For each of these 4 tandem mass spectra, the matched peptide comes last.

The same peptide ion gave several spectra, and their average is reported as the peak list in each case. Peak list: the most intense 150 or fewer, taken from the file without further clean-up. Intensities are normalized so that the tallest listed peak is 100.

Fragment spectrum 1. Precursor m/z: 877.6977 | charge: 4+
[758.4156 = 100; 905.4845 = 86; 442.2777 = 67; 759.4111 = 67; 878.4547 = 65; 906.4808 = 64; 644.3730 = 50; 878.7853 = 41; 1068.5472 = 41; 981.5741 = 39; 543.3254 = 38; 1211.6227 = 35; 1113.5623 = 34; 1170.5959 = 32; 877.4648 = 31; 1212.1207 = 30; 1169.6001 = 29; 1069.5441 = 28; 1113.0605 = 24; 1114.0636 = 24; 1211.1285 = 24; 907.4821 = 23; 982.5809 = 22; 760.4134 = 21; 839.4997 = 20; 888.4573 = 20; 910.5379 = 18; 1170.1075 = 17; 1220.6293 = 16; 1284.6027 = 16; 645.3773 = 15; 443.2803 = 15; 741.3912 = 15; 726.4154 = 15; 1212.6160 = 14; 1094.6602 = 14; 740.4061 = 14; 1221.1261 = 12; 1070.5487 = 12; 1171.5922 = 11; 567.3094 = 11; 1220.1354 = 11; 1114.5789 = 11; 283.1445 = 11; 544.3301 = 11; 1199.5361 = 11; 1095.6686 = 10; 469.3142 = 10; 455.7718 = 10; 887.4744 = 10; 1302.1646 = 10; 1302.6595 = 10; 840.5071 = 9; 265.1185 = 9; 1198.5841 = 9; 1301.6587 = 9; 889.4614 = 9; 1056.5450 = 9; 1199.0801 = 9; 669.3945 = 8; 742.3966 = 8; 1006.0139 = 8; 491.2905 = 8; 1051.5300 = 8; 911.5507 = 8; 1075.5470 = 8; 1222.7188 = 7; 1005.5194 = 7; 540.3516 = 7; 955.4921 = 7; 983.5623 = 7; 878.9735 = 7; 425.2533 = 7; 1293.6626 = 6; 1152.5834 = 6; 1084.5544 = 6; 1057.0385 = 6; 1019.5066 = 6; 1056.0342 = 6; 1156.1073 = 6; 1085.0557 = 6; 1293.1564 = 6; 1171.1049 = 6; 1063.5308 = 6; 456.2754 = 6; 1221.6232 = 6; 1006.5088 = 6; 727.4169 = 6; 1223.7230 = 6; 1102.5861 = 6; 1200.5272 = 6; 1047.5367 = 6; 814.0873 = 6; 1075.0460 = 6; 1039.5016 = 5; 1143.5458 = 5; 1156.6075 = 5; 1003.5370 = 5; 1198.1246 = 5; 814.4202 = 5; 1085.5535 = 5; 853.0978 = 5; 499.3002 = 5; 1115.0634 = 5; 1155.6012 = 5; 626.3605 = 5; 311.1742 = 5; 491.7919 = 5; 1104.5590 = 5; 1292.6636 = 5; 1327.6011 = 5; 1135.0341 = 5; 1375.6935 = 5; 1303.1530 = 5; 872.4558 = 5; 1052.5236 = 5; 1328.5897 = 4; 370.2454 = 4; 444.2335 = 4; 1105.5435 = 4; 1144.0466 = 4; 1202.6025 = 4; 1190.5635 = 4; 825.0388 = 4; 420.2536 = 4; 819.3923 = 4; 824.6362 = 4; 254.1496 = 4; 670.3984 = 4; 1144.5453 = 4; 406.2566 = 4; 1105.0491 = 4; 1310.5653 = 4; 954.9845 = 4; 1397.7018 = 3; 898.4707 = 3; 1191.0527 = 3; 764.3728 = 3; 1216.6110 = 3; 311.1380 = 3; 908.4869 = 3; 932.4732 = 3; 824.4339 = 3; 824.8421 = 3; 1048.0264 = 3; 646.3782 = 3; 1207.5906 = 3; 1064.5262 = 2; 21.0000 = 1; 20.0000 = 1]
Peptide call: KQLVAEGIAAIQC[Carbamidomethyl]GAFHN[Deamidated]TTGGLTYFNTTPLGR
Match confidence: 0.99
Molecular formula: C155H243N43O48S
Fragment annotation:
442.2777 → y4
543.3254 → y5 +T
644.3730 → y6 +T
758.4156 → y7 +N
905.4845 → y8 +F
1068.5472 → y9 +Y
1169.6001 → y10 +T
1063.5308 → y20^2+
1143.5458 → y21^2+ +C[Carbamidomethyl]
1084.5544 → y31^3+
370.2454 → b3 +KQL
469.3142 → b4 +V
540.3516 → b5 +A
669.3945 → b6 +E
726.4154 → b7 +G
839.4997 → b8 +I
420.2536 → b8^2+
910.5379 → b9 +A
455.7718 → b9^2+
981.5741 → b10 +A
491.2905 → b10^2+
1094.6602 → b11 +I
1222.7188 → b12 +Q
955.4921 → b18^2+
814.0873 → b24^3+
1375.6935 → b26^2+ +YF
425.2533 → y4-NH3
626.3605 → y6-H2O
740.4061 → y7-H2O
741.3912 → y7-NH3
887.4744 → y8-H2O
888.4573 → y8-NH3
1051.5300 → y9-NH3
1047.5367 → b20-H2O^2+
1104.5590 → b22-H2O^2+
265.1185 → int(TY)
283.1445 → int(YF-CO)
311.1380 → int(YF)
443.2803 → y4 M+1
456.2754 → b9^2+ M+1
491.7919 → b10^2+ M+1
544.3301 → y5 M+1
645.3773 → y6 M+1
646.3782 → y6 M+2
670.3984 → b6 M+1
727.4169 → b7 M+1
742.3966 → y7-NH3 M+1
759.4111 → y7 M+1
760.4134 → y7 M+2
814.4202 → b24^3+ M+1
840.5071 → b8 M+1
889.4614 → y8-NH3 M+1
906.4808 → y8 M+1
907.4821 → y8 M+2
908.4869 → y8 M+3
911.5507 → b9 M+1
982.5809 → b10 M+1
1048.0264 → b20-H2O^2+ M+1
1052.5236 → y9-NH3 M+1
1069.5441 → y9 M+1
1070.5487 → y9 M+2
1095.6686 → b11 M+1
1105.0491 → b22-H2O^2+ M+1
1105.5435 → b22-H2O^2+ M+2
1144.0466 → y21^2+ M+1
1144.5453 → y21^2+ M+2
1170.5959 → y10 M+1
1171.5922 → y10 M+2
1223.7230 → b12 M+1

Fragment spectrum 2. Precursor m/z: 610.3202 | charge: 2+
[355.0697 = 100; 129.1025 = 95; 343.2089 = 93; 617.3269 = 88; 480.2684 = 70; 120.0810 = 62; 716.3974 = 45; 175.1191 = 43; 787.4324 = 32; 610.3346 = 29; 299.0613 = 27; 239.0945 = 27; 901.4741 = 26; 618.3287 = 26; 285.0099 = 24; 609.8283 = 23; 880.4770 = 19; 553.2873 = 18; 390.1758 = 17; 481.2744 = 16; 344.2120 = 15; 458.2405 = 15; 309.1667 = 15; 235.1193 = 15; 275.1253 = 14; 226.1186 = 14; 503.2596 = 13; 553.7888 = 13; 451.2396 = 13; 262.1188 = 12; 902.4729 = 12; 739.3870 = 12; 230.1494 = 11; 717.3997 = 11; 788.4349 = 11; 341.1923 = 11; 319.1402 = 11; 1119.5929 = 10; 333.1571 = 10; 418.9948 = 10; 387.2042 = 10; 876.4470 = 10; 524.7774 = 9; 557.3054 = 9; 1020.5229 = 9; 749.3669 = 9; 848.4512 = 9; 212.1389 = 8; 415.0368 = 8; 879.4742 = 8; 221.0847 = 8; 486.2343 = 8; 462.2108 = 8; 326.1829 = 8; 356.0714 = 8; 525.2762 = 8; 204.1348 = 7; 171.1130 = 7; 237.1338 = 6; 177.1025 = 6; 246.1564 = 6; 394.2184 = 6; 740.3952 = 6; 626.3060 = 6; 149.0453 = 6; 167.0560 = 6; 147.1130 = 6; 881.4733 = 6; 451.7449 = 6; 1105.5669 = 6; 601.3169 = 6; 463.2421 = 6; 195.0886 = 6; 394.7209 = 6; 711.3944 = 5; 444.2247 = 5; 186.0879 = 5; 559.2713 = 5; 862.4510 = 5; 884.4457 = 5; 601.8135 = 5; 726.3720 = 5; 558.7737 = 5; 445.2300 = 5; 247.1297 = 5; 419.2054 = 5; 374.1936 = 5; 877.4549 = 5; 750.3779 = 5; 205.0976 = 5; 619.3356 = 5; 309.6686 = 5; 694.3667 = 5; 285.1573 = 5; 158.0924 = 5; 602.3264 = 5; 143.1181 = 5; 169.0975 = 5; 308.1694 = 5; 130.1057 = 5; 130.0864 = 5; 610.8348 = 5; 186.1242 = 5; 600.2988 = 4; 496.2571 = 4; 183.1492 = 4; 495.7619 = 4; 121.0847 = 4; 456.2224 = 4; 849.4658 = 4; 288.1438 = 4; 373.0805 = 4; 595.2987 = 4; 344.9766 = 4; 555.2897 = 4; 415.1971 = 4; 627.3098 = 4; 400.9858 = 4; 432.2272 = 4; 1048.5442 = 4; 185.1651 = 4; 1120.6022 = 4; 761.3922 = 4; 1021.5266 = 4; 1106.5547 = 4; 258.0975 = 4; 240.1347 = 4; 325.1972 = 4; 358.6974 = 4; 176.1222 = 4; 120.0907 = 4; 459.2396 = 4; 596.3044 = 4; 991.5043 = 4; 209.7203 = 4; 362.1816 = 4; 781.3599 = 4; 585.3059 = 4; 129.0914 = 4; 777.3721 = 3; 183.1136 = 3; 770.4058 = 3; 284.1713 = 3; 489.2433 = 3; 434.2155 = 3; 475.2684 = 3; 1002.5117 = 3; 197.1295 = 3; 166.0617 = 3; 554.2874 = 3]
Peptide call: LGFN[Deamidated]AVHHPAR
Match confidence: 0.99
Molecular formula: C55H82N18O14
Fragment annotation:
175.1191 → y1 +R
246.1564 → y2 +A
343.2089 → y3 +P
480.2684 → y4 +H
617.3269 → y5 +H
309.1667 → y5^2+
716.3974 → y6 +V
358.6974 → y6^2+
787.4324 → y7 +A
394.2184 → y7^2+
1106.5547 → y10 +GFN[Deamidated]
171.1130 → b2 +LG
158.0924 → y1-NH3
325.1972 → y3-H2O
326.1829 → y3-NH3
463.2421 → y4-NH3
600.2988 → y5-NH3
770.4058 → y7-NH3
415.1971 → b4-H2O
486.2343 → b5-H2O
585.3059 → b6-H2O
143.1181 → a2
601.3169 → parent-H2O^2+
308.1694 → int(AVH)
374.1936 → int(VHH)
445.2300 → int(AVHH)
120.0810 → immonium F
121.0847 → immonium F M+1
176.1222 → y1 M+1
309.6686 → y5^2+ M+1
344.2120 → y3 M+1
394.7209 → y7^2+ M+1
481.2744 → y4 M+1
601.8135 → parent-H2O^2+ M+1
618.3287 → y5 M+1
619.3356 → y5 M+2
717.3997 → y6 M+1
788.4349 → y7 M+1

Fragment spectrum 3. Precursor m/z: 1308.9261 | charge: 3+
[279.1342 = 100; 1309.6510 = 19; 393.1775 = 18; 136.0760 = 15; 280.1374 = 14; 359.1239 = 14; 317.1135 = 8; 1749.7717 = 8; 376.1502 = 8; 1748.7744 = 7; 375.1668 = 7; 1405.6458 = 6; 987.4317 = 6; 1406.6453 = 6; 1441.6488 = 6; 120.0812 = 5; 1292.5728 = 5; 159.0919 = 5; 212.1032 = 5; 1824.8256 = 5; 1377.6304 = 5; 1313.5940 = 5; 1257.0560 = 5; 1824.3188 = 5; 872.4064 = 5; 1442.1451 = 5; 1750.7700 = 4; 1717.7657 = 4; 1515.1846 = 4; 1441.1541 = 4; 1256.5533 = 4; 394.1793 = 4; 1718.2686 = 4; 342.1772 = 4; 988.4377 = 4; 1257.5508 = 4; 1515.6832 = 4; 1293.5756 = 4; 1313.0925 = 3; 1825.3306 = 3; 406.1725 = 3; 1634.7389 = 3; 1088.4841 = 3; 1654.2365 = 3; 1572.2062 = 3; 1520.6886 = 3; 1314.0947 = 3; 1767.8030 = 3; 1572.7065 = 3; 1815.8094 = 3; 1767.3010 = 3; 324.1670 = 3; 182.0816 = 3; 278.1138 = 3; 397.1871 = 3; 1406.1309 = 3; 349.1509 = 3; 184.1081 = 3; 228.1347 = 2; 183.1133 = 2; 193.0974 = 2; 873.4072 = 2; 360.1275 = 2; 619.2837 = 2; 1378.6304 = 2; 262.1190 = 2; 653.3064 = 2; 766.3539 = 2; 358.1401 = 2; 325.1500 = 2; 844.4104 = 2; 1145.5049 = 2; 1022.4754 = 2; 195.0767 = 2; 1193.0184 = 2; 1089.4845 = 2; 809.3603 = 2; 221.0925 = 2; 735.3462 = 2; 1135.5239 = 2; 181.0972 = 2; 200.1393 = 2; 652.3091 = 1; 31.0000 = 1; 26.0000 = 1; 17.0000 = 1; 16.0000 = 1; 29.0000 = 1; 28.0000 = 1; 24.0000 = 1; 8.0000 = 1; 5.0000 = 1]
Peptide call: LGWSQYHDTGFIDNNGPTHENQLGAGAFGGYQVNPY
Match confidence: 0.90
Molecular formula: C176H242N48O56
Fragment annotation:
182.0816 → y1 +Y
279.1342 → y2 +P
393.1775 → y3 +N
735.3462 → b6
872.4064 → b7 +H
987.4317 → b8 +D
1088.4841 → b9 +T
1145.5049 → b10 +G
1292.5728 → b11 +F
1405.6458 → b12 +I
1520.6886 → b13 +D
1634.7389 → b14 +N
1748.7744 → b15 +N
1256.5533 → b22^2+
1313.0925 → b23^2+ +L
1441.1541 → b27^2+
375.1668 → y3-H2O
376.1502 → y3-NH3
809.3603 → b14-NH3^2+
844.4104 → a7
184.1081 → int(NP-CO)
193.0974 → int(GY-CO)
200.1393 → int(QV-CO)
212.1032 → int(NP)
221.0925 → int(GY)
228.1347 → int(QV)
262.1190 → int(FGG)
278.1138 → int(GGY)
342.1772 → int(QVN)
349.1509 → int(GYQ)
406.1725 → int(GGYQ)
120.0812 → immonium F
136.0760 → immonium Y
159.0919 → immonium W
280.1374 → y2 M+1
394.1793 → y3 M+1
873.4072 → b7 M+1
988.4377 → b8 M+1
1089.4845 → b9 M+1
1257.0560 → b22^2+ M+1
1257.5508 → b22^2+ M+2
1293.5756 → b11 M+1
1313.5940 → b23^2+ M+1
1314.0947 → b23^2+ M+2
1406.6453 → b12 M+1
1441.6488 → b27^2+ M+1
1442.1451 → b27^2+ M+2
1749.7717 → b15 M+1
1750.7700 → b15 M+2

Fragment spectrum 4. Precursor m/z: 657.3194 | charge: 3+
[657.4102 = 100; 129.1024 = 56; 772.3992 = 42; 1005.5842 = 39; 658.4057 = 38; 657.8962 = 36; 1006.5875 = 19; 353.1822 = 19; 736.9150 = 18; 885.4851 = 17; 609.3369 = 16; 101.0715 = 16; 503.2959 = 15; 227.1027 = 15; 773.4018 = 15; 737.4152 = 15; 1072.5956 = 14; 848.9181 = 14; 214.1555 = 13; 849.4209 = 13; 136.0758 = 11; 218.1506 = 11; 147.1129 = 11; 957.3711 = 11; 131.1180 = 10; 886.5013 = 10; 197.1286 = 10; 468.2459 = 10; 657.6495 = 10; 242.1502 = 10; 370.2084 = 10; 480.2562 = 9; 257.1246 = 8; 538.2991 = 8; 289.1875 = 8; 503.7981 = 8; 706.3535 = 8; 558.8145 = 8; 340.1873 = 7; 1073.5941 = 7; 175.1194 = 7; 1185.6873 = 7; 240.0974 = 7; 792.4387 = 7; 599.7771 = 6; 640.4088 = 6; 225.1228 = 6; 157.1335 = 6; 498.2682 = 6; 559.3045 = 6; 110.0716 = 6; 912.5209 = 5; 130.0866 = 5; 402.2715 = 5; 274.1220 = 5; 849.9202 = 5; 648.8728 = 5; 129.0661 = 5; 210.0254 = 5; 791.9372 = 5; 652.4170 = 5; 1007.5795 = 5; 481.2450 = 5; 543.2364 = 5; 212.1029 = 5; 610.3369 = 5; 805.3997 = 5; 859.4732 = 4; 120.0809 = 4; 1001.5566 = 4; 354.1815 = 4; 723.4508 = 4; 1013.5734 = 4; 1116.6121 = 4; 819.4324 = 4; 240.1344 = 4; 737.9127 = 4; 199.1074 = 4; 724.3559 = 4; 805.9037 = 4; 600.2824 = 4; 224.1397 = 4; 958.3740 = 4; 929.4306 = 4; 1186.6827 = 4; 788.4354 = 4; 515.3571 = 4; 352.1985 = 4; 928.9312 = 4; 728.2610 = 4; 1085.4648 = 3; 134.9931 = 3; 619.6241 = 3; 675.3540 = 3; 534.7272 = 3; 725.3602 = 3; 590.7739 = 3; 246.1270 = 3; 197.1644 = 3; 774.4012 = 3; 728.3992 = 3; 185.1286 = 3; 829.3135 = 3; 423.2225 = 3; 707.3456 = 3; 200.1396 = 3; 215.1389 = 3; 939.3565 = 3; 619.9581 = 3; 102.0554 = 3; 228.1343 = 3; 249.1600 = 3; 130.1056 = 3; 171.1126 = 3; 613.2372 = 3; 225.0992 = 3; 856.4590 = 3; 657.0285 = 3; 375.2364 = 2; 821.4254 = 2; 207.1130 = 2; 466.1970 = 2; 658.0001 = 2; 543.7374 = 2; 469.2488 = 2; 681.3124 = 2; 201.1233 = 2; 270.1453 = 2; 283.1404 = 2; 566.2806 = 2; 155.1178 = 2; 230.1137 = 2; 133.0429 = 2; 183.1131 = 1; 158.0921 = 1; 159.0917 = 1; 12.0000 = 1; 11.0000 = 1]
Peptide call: LC[Carbamidomethyl]SHDDTQKIYAYLSR
Match confidence: 0.99
Molecular formula: C85H132N24O28S
Fragment annotation:
175.1194 → y1 +R
375.2364 → y3 +LS
538.2991 → y4 +Y
609.3369 → y5 +A
772.3992 → y6 +Y
885.4851 → y7 +I
1013.5734 → y8 +K
805.3997 → y13^2+
848.9181 → y14^2+ +S
566.2806 → y14^3+
928.9312 → y15^2+ +C[Carbamidomethyl]
619.6241 → y15^3+
274.1220 → b2 +LC[Carbamidomethyl]
613.2372 → b5 +SHD
728.2610 → b6 +D
829.3135 → b7 +T
957.3711 → b8 +Q
1085.4648 → b9 +K
543.2364 → b9^2+
599.7771 → b10^2+ +I
681.3124 → b11^2+ +Y
158.0921 → y1-NH3
939.3565 → b8-H2O
534.7272 → b9-NH3^2+
590.7739 → b10-H2O^2+
246.1270 → a2
101.0715 → immonium Q
110.0716 → immonium H
133.0429 → immonium C(cam)
136.0758 → immonium Y
543.7374 → b9^2+ M+1
600.2824 → b10^2+ M+1
610.3369 → y5 M+1
619.9581 → y15^3+ M+1
773.4018 → y6 M+1
774.4012 → y6 M+2
805.9037 → y13^2+ M+1
849.4209 → y14^2+ M+1
849.9202 → y14^2+ M+2
886.5013 → y7 M+1
929.4306 → y15^2+ M+1
958.3740 → b8 M+1

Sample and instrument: The sample was prepared from Escherichia coli. Spectra were acquired by HCD fragmentation.